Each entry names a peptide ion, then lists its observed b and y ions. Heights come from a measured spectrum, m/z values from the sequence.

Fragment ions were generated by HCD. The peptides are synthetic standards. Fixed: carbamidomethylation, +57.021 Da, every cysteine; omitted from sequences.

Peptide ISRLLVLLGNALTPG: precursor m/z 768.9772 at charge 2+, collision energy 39
```text
173.09   100 "y2+"
274.14   13 "y3+"
357.22   5 "b3+"
454.82   2 "b8++"
470.31   3 "b4+"
540.35   2 "b10++"
575.87   14 "b11++"
583.39   7 "b5+"
682.46   15 "b6+"
795.55   22 "b7+"
908.63   9 "b8+"
965.65   11 "b9+"
1079.69   10 "b10+"
1150.73   12 "b11+"
1263.81   5 "b12+"
1364.86   4 "b13+"
```

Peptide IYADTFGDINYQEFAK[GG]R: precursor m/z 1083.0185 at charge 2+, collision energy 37
```text
175.12   44 "y1+"
277.15   55 "b2+"
348.19   13 "b3+"
417.26   25 "y2+"
463.22   6 "b4+"
488.29   24 "y3+"
635.36   52 "y4+"
764.40   34 "y5+"
892.46   45 "y6+"
1055.53   55 "y7+"
1169.57   100 "y8+"
1282.65   80 "y9+"
1397.68   27 "y10+"
1454.70   90 "y11+"
1601.77   39 "y12+"
1702.82   16 "y13+"
1817.85   6 "y14+"
1888.88   9 "y15+"
```

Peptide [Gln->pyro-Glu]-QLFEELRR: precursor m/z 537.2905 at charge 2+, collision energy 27
```text
175.12   83 "y1+"
225.12   3 "b2+"
287.18   100 "y4++"
331.22   4 "y2+"
351.70   11 "y5++"
372.19   34 "b3+"
425.23   20 "y6++"
444.30   25 "y3+"
501.23   21 "b4+"
573.35   7 "y4+"
630.28   11 "b5+"
899.46   51 "b7+"
```

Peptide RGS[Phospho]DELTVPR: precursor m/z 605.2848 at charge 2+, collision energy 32
```text
175.12   34 "y1+"
214.13   30 "b2+"
272.17   85 "y2+"
371.24   21 "y3+"
472.29   28 "y4+"
496.16   30 "b4+"
585.37   49 "y5+"
625.20   18 "b5+"
714.41   100 "y6+"
738.28   14 "b6+"
829.44   51 "y7+"
839.33   6 "b7+"
938.40   12 "b8+"
996.44   6 "y8+"
```

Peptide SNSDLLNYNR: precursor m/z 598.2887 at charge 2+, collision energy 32
```text
175.12   11 "y1+"
202.08   57 "b2+"
289.11   10 "b3+"
289.16   12 "y2+"
404.14   15 "b4+"
452.23   26 "y3+"
517.23   5 "b5+"
566.27   88 "y4+"
679.35   100 "y5+"
792.44   59 "y6+"
907.46   40 "y7+"
994.50   74 "y8+"
```